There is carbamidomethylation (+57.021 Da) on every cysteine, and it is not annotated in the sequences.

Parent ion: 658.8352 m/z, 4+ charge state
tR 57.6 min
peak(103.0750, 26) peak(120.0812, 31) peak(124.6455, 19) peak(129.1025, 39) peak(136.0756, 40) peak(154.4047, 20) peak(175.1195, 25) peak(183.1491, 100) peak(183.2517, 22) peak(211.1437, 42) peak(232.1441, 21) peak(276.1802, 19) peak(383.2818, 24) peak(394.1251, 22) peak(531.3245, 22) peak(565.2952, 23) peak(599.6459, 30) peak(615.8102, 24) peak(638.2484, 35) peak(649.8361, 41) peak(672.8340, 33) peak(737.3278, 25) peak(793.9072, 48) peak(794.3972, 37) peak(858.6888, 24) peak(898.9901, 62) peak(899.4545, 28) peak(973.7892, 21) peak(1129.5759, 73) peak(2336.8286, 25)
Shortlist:
#1 YDDMLVVPIIENTPEEKDLKDR (90%)
Molecular formula: C115H186N28O40S
Intensity explained: 60%
Organism: Homo sapiens
Neutral mass: 2631.312 Da
Fragment matches:
peak(103.0750, 26)(?) peak(120.0812, 31)(?) peak(124.6455, 19)(?) peak(129.1025, 39)(?) peak(136.0756, 40)(immonium Y) peak(154.4047, 20)(?) peak(175.1195, 25)(y1) peak(183.1491, 100)(internal PI-28) peak(183.2517, 22)(?) peak(211.1437, 42)(internal PI) peak(232.1441, 21)(?) peak(276.1802, 19)(?) peak(383.2818, 24)(?) peak(394.1251, 22)(b3) peak(531.3245, 22)(y4) peak(565.2952, 23)(y9(2+)) peak(599.6459, 30)(y15(3+)) peak(615.8102, 24)(y10(2+)) peak(638.2484, 35)(b5) peak(649.8361, 41)(?) peak(672.8340, 33)(y11(2+)) peak(737.3278, 25)(b6) peak(793.9072, 48)(y13(2+)) peak(794.3972, 37)(?) peak(858.6888, 24)(?) peak(898.9901, 62)(y15(2+)) peak(899.4545, 28)(?) peak(973.7892, 21)(?) peak(1129.5759, 73)(y9) peak(2336.8286, 25)(?)

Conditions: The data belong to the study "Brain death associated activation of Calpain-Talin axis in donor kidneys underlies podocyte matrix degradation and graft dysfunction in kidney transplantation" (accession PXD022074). The sample analysed here came from Homo sapiens. The sample: run type: fraction series; material: kidney cortex biopsy, pooled; fraction: gel slice 18. Peptides were produced with trypsin as the protease. For these measurements the instrument was Q Exactive HF.